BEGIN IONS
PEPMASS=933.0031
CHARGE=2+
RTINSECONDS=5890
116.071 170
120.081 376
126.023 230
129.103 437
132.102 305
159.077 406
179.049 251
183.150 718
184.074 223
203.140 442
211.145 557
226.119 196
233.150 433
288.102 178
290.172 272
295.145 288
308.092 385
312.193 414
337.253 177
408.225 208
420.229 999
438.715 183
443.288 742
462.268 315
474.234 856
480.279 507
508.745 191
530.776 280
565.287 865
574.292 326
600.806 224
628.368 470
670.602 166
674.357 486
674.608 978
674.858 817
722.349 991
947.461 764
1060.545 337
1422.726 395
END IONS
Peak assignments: 132.102 y1, 233.150 y2, 443.288 y4, 1422.726 b14
Peptide call: STLVIAEHANDSLAPITL
Reliability: low, 60%

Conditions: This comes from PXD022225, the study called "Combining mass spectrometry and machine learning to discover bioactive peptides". The sample originates from Mus musculus. The peptides under study were measured in the absence of a protease digestion step. Ion dissociation was performed by HCD.